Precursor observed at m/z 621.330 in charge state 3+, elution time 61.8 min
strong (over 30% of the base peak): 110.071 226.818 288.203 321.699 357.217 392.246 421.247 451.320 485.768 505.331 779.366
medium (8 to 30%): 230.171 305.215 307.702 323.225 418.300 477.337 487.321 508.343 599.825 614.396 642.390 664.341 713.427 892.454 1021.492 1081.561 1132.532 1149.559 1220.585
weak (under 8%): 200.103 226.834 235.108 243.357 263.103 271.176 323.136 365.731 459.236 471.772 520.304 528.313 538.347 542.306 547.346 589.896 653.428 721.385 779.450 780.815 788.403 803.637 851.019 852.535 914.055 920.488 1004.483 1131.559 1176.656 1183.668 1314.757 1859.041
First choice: (tmtpro)-SLHAQEIDFNDIR
Reliability: 99%
Other candidates: none found
PTMs: a TMTpro tag on the N-terminus
Calculated mass: 1860.9655 Da
Explained intensity: 71%
Backbone bonds with an ion: 9 of 12
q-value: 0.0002
From protein: Fused isobutyryl-CoA mutase (icmF, Q6MLZ8)
Peak annotations: 110.071 is imm H, 200.103 is int AQ, 235.108 is int DF-CO, 263.103 is int DF, 271.176 is y2-NH3, 288.203 is y2, 305.215 is intact tag, 321.699 is b3 2+, 357.217 is b4 2+, 392.246 is b1, 421.247 is b5 2+, 477.337 is a2, 485.768 is b6 2+, 487.321 is b2-H2O, 505.331 is b2, 542.306 is b7 2+, 599.825 is b8 2+, 614.396 is a3, 642.390 is b3, 664.341 is y5, 713.427 is b4, 779.366 is y6, 892.454 is y7, 1021.492 is y8, 1132.532 is y9-NH3, 1149.559 is y9, 1220.585 is y10

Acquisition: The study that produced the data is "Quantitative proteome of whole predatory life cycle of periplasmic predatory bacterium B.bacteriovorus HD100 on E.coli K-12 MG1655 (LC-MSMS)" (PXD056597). The sample analysed here came from Bdellovibrio bacteriovorus HD100. Sample conditions: strain: HD100 and K-12 MG1655; material: cell pellet; genotype: wild type; medium: Ca/HEPES buffer. Enzyme: trypsin. Mass spectrometer used: Orbitrap Fusion Lumos.